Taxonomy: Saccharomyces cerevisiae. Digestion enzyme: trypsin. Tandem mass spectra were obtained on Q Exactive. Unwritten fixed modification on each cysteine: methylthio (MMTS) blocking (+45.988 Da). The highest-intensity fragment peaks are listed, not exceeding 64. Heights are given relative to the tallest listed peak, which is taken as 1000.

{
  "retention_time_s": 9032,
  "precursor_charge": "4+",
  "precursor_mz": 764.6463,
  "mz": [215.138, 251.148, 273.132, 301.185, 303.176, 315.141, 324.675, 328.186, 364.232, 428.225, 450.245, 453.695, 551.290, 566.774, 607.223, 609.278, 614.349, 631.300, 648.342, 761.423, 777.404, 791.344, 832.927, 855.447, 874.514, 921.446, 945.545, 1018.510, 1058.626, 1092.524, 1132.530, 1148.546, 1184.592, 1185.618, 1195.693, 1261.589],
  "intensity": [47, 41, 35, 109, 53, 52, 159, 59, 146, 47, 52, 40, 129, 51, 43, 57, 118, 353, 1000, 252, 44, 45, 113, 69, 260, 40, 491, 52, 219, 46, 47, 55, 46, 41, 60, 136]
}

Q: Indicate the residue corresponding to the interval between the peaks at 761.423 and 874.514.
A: The gap comes to 113.091. The residue that fits is leucine or isoleucine (L/I), residue mass 113.084.

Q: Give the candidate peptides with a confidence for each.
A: LIHGPHAEYNEIQGWDHLALLPTFGAR
Probability: 99%

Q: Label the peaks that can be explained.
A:
| m/z | ion |
|---|---|
| 251.148 | int IH |
| 303.176 | y3 |
| 324.675 | y6^2 |
| 328.186 | b6^2 |
| 364.232 | b3 |
| 428.225 | b8^2 |
| 450.245 | y4 |
| 551.290 | y5 |
| 566.774 | b10^2 |
| 631.300 | b11^2 |
| 648.342 | y6 |
| 761.423 | y7 |
| 777.404 | y14^2 |
| 832.927 | y15-NH3^2 |
| 855.447 | b8 |
| 874.514 | y8 |
| 945.545 | y9 |
| 1018.510 | b9 |
| 1058.626 | y10 |
| 1092.524 | y19-NH3^2 |
| 1132.530 | b10 |
| 1195.693 | y11 |
| 1261.589 | b11 |

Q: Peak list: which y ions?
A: y3, y4, y5, y6, y7, y8, y9, y10, y11 and y14.

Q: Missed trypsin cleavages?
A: Count: 0.